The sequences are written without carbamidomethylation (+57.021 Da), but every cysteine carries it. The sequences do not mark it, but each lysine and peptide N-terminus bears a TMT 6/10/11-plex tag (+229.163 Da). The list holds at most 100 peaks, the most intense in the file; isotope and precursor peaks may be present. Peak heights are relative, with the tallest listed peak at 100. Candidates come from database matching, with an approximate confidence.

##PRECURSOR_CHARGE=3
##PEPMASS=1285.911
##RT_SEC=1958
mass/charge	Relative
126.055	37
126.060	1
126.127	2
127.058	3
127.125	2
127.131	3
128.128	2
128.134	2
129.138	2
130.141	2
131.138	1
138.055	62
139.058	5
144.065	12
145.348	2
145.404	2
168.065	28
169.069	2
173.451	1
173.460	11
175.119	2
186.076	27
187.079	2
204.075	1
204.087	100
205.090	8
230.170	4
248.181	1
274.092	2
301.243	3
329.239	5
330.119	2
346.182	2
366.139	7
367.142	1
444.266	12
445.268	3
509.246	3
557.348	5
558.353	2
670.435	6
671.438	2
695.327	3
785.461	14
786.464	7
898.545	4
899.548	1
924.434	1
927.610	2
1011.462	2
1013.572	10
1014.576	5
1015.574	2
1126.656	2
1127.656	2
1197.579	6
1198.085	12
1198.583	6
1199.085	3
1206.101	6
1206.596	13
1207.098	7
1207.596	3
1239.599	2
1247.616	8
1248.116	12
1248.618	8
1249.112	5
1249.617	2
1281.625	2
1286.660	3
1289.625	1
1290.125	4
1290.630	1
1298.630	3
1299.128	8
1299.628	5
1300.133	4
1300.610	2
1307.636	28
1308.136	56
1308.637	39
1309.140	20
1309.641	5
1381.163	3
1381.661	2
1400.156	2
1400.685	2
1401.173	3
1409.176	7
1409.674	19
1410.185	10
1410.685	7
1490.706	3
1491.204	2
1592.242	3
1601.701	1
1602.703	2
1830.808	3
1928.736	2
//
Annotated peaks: 175.119 (y1) | 346.182 (y3) | 509.246 (y4) | 695.327 (y5) | 924.434 (y7) | 1011.462 (y8) | 329.239 (b1) | 444.266 (b2) | 557.348 (b3) | 670.435 (b4) | 785.461 (b5) | 898.545 (b6) | 1013.572 (b7) | 1126.656 (b8) | 301.243 (a1) | 138.055 (HexNAc fragment) | 144.065 (HexNAc fragment) | 168.065 (HexNAc-2H2O) | 186.076 (HexNAc-H2O) | 204.087 (HexNAc) | 366.139 (HexHexNAc) | 1206.101 (Y0^2) | 1307.636 (Y1^2) | 1409.176 (Y2^2) | 230.170 (whole tag) | 126.127 (reporter ion) | 127.125 (reporter ion) | 127.131 (reporter ion) | 128.128 (reporter ion) | 128.134 (reporter ion) | 129.138 (reporter ion) | 130.141 (reporter ion) | 131.138 (reporter ion) | 139.058 (HexNAc fragment+i) | 169.069 (HexNAc-2H2O+i) | 187.079 (HexNAc-H2O+i) | 205.090 (HexNAc+i) | 367.142 (HexHexNAc+i) | 445.268 (b2+i) | 558.353 (b3+i) | 671.438 (b4+i) | 786.464 (b5+i) | 899.548 (b6+i) | 1014.576 (b7+i) | 1015.574 (b7+2i) | 1127.656 (b8+i) | 1206.596 (Y0^2+i) | 1207.098 (Y0^2+2i) | 1207.596 (Y0^2+3i) | 1308.136 (Y1^2+i) | 1308.637 (Y1^2+2i) | 1309.140 (Y1^2+3i) | 1409.674 (Y2^2+i) | 1410.185 (Y2^2+2i) | 1410.685 (Y2^2+3i)
Ranked matches:
  VDLIDLDLCNSTQWYNGR carrying about 1445 Da of N-glycan of unsettled composition [very likely, 90%]
Precursor neutral mass: 3854.711 Da

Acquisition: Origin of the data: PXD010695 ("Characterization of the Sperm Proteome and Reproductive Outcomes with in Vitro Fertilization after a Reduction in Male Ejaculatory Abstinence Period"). Sample: Homo sapiens. Sample details: material: sperm from semen; clinical group: normal. The protein sample was treated with trypsin for digestion. Instrument: Orbitrap Fusion; fragmentation: HCD.